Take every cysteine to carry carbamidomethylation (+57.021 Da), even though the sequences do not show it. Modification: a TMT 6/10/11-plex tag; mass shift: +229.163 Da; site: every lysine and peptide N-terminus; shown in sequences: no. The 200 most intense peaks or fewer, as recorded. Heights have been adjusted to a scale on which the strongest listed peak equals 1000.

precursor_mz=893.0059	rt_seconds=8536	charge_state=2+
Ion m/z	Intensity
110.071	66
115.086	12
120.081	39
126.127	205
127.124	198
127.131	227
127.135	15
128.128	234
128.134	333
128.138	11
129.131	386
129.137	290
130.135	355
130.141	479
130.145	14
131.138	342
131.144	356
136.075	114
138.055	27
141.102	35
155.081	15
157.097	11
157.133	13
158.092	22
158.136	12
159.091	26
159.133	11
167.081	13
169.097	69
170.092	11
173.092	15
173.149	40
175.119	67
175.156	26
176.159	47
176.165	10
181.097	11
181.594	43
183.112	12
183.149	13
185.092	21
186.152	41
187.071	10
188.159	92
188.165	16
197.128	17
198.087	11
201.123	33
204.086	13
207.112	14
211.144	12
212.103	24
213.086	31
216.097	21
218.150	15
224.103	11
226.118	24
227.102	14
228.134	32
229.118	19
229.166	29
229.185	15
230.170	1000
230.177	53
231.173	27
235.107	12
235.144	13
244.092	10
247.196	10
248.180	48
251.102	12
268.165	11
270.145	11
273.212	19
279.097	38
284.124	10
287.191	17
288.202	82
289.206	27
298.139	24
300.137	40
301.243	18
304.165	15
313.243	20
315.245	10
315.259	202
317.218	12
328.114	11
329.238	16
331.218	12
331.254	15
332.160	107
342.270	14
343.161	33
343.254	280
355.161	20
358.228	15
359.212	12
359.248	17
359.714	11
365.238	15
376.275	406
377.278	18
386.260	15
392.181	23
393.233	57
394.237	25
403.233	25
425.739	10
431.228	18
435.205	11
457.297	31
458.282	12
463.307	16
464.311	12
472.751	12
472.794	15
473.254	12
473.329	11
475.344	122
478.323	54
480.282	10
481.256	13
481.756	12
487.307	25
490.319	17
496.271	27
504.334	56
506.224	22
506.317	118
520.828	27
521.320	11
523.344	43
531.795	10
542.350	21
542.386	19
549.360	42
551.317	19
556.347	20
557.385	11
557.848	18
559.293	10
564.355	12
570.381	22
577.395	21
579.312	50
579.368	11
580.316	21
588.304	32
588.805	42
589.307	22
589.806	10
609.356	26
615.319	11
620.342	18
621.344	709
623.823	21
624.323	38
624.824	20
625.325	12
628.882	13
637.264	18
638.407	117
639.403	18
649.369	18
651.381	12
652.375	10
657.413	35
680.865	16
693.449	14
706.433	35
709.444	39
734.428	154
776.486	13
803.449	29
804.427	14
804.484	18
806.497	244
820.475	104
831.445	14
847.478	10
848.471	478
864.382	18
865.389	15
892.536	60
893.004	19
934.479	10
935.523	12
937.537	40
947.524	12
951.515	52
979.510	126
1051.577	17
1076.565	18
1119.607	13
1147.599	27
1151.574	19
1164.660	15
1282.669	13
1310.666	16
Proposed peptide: LYDLNMPAYVK (near certain)
Monoisotopic mass: 1783.9948 Da
Mass error: +1.4 ppm
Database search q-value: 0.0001
Protein: Cytoplasmic protein (NCK1, A0A8D0MB06)
Position in protein: 104-114
Organism: Sus scrofa
Residues whose order the peaks leave open: none
Peak labels:
reporter: 126.127
reporter: 127.124
reporter: 127.131
reporter: 127.135
reporter: 128.128
reporter: 128.134
reporter: 128.138
reporter: 129.131
reporter: 129.137
reporter: 130.135
reporter: 130.141
reporter: 130.145
reporter: 131.138
reporter: 131.144
imm. Y: 136.075
internal PA-CO: 141.102
internal PA: 169.097
internal DL-CO: 201.123
internal AY-CO: 207.112
internal LN: 228.134
internal DL: 229.118
whole tag: 230.170
whole tag 13C: 231.173
internal AY: 235.107
internal YD-CO: 251.102
internal YD: 279.097
internal MPA: 300.137
a1: 315.259
internal PAY: 332.160
internal DLN: 343.161
b1: 343.254
y1-NH3: 359.248
y1: 376.275
y1 13C: 377.278
internal YDL: 392.181
internal PAYV: 431.228
y2: 475.344
a2: 478.323
internal YDLN: 506.224
b2: 506.317
b3: 621.344
y3: 638.407
a4: 706.433
y4: 709.444
b4: 734.428
y5: 806.497
a5: 820.475
b5-NH3: 831.445
b5: 848.471
precursor++: 893.004
y6: 937.537
a6: 951.515
b6: 979.510
y7: 1051.577
b7: 1076.565
a8: 1119.607
b8: 1147.599
y8: 1164.660
a9: 1282.669
b9: 1310.666

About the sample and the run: Derived from Sus scrofa domesticus. The study compares lung proteomes of control pigs and pigs that breathed hydrogen sulfide, using this as a test case for MS2, SPS-MS3 and real-time-search MS3 acquisition of TMT-labelled peptides. All conditions are pooled in one TMT 11-plex, so each run holds a mix of control and H2S samples and differs only in acquisition method. Experimental condition: material: lung tissue; tmt mix: control and hydrogen sulfide inhalation lung samples; fraction: fraction 4. The protease used was trypsin. Measured on Orbitrap Fusion Lumos (HCD).